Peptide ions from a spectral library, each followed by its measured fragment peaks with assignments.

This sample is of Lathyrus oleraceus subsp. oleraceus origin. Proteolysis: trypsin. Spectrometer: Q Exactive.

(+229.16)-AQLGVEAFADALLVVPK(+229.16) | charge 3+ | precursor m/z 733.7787
• 120.081 , 33 (Imm-F)
• 173.150 , 1
• 185.165 , 2 (int. LV-CO)
• 187.072 , 2 (int. AD)
• 191.118 , 5 (int. AF-CO)
• 201.087 , 2 (int. EA)
• 213.160 , 2 (int. LV)
• 219.113 , 7 (int. AF)
• 227.175 , 2 (int. LL)
• 229.118 , 3 (int. VE)
• 230.170 , 16 (whole tag)
• 253.248 , 20
• 255.254 , 17
• 257.263 , 11
• 258.109 , 2 (int. ADA)
• 259.269 , 7
• 290.150 , 1 (int. AFA)
• 300.155 , 2 (int. VEA)
• 301.207 , 2 (b1)
• 330.145 , 1
• 334.140 , 11 (int. FAD)
• 376.276 , 23 (y1)
• 405.177 , 6 (int. AFAD)
• 426.760 , 1
• 429.266 , 8 (b2)
• 472.326 , 2
• 473.329 , 100 (y2)
• 489.359 , 1
• 514.355 , 2 (a3)
• 534.219 , 2
• 542.350 , 11 (b3)
• 554.385 , 2 (y3-H2O)
• 572.397 , 15 (y3)
• 599.371 , 36 (b4)
• 618.402 , 2
• 637.410 , 1
• 653.349 , 3
• 670.445 , 7 (a5)
• 671.465 , 9 (y4)
• 698.440 , 49 (b5)
• 784.550 , 4 (y5)
• 799.488 , 4 (a6)
• 809.470 , 1 (b6-H2O)
• 827.482 , 79 (b6)
• 880.510 , 5 (b7-H2O)
• 897.515 , 1
• 898.519 , 98 (b7)
• 1017.597 , 2 (a8)
• 1027.575 , 1 (b8-H2O)
• 1045.588 , 19 (b8)
• 1116.628 , 7 (b9)
• 1231.654 , 11 (b10)
• 1302.690 , 6 (b11)
• 1415.778 , 1 (b12)
Confidence: confident

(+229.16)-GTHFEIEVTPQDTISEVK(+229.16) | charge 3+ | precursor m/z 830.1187
• 110.072 , 2 (Imm-H)
• 115.087 , 3
• 120.081 , 11 (Imm-F)
• 136.076 , 2
• 175.119 , 3
• 183.113 , 1 (int. VT-H2O)
• 201.123 , 1 (int. VT)
• 215.139 , 1 (int. TI)
• 217.082 , 1 (int. DT)
• 226.119 , 9 (int. PQ)
• 230.170 , 15 (whole tag)
• 243.134 , 2 (int. EI)
• 244.093 , 2 (int. QD)
• 253.250 , 17
• 255.258 , 17
• 259.269 , 16
• 277.119 , 3 (int. FE)
• 287.192 , 1 (b1)
• 288.203 , 3
• 312.156 , 2
• 315.259 , 1
• 324.119 , 2
• 327.130 , 2
• 338.182 , 7
• 341.145 , 10 (int. PQD)
• 343.254 , 2
• 360.243 , 2 (a2)
• 376.276 , 17 (y1)
• 388.239 , 5 (b2)
• 395.240 , 3
• 400.706 , 1
• 407.157 , 1
• 424.183 , 8
• 432.230 , 3
• 442.193 , 4 (int. TPQD)
• 475.344 , 13 (y2)
• 481.272 , 1
• 497.303 , 13 (a3)
• 508.275 , 3
• 525.298 , 43 (b3)
• 545.313 , 1
• 586.376 , 1 (y3-H2O)
• 604.386 , 7 (y3)
• 644.373 , 8 (a4)
• 672.367 , 25 (b4)
• 673.414 , 1 (y4-H2O)
• 691.419 , 31 (y4)
• 773.416 , 16 (a5)
• 801.409 , 100 (b5)
• 804.503 , 6 (y5)
• 827.389 , 1
• 868.487 , 3
• 886.502 , 10 (a6)
• 905.549 , 7 (y6)
• 914.495 , 23 (b6)
• 935.468 , 2
• 1015.546 , 6 (a7)
• 1020.575 , 4 (y7)
• 1043.537 , 44 (b7)
• 1114.608 , 2 (a8)
• 1142.602 , 5 (b8)
• 1148.643 , 1 (y8)
• 1225.644 , 7 (b9-H2O)
• 1245.693 , 7 (y9)
Confidence: confident

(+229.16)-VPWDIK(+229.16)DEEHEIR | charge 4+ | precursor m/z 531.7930
• 110.072 , 34 (Imm-H)
• 116.071 , 4
• 120.081 , 25
• 136.076 , 4
• 158.092 , 8 (y1-NH3)
• 173.150 , 6
• 175.119 , 30 (y1)
• 188.160 , 5
• 202.079 , 21
• 215.139 , 4
• 230.170 , 100 (whole tag)
• 239.113 , 3 (int. EH-CO)
• 247.197 , 4
• 249.098 , 8 (int. EH-H2O)
• 253.248 , 42
• 255.256 , 47
• 256.145 , 5
• 259.123 , 18
• 259.266 , 44
• 262.185 , 5
• 267.109 , 12 (int. EH)
• 277.656 , 8 (y4 2+)
• 284.158 , 5
• 288.203 , 30 (y2)
• 301.244 , 42 (a1)
• 317.176 , 10
• 329.219 , 4
• 329.239 , 80 (b1)
• 345.197 , 22
• 351.311 , 4
• 376.276 , 11
• 378.140 , 4 (int. EEH-H2O)
• 386.261 , 6
• 396.152 , 5 (int. EEH)
• 399.167 , 8 (int. PWD)
• 399.236 , 4 (y3-H2O)
• 417.247 , 20 (y3)
• 426.292 , 4 (b2)
• 430.288 , 8
• 458.281 , 14
• 473.293 , 7 (int. K(+229.16)D)
• 473.329 , 4
• 515.341 , 4
• 525.375 , 10
• 541.319 , 4
• 554.306 , 16 (y4)
• 559.328 , 14
• 584.376 , 25 (a3)
• 586.376 , 14 (int. DIK(+229.16))
• 598.342 , 6
• 656.888 , 4 (b7 2+)
• 683.347 , 6 (y5)
• 699.389 , 6 (y9 2+)
• 701.403 , 6 (int. DIK(+229.16)D)
• 707.407 , 4
• 727.398 , 33 (b4)
• 774.427 , 4
• 794.383 , 5 (y6-H2O)
• 812.391 , 10 (y6)
• 927.418 , 7 (y7)
• 984.535 , 12 (int. PWDIK(+229.16)D)
• 1284.672 , 11 (y8)
• 1451.257 , 4
• 1577.745 , 4
Confidence: confident